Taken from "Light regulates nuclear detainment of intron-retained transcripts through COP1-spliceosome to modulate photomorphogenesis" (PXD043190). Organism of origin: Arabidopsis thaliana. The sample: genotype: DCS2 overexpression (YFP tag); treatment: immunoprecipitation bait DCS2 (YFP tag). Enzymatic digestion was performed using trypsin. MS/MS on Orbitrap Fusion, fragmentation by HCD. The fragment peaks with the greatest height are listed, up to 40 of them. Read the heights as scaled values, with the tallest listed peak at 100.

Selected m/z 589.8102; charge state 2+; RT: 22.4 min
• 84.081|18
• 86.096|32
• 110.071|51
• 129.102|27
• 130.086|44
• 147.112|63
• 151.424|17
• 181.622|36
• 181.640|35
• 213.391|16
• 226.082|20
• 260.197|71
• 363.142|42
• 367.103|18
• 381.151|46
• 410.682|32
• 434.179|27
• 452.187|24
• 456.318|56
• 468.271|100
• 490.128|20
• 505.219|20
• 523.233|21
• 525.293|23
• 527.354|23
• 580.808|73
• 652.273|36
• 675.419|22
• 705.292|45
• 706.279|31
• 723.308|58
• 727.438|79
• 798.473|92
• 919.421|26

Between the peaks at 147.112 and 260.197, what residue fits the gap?
It works out to 113.085, which fits leucine or isoleucine (L/I) (residue mass 113.084).

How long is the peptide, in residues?
11 residues in total.

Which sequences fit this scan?
ENHAAEAPVLK, almost certain, 99%

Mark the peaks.
84.08 [Imm-K-NH3] | 86.10 [Imm-L/I] | 110.07 [Imm-H] | 129.10 [y_1-H2O] | 130.09 [y_1-NH3] | 147.11 [y_1] | 226.08 [b_2-H2O] | 260.20 [y_2] | 363.14 [b_3-H2O] | 381.15 [b_3] | 410.68 [b_8++] | 434.18 [b_4-H2O] | 452.19 [b_4] | 456.32 [y_4] | 468.27 [y_9++] | 505.22 [b_5-H2O] | 523.23 [b_5] | 525.29 [y_10++] | 527.35 [y_5] | 580.81 [precursor-H2O++] | 652.27 [b_6] | 705.29 [b_7-H2O] | 706.28 [b_7-NH3] | 723.31 [b_7] | 727.44 [y_7] | 798.47 [y_8] | 919.42 [b_9]

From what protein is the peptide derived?
MA3 DOMAIN-CONTAINING TRANSLATION REGULATORY FACTOR 3 (MRF3, Q8W4Q4), residues 327 to 337; it is shared, with other genes numbering 1.

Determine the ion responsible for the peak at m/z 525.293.
At m/z 525.293 the ion is y_10++, which denotes the last 10 residues (NHAAEAPVLK), charge 2+.

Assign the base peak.
The m/z 468.271 peak is y_9++, meaning the last 9 residues (HAAEAPVLK), charge 2+.

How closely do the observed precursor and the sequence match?
The expected m/z is 589.8118, making the error -2.8 ppm.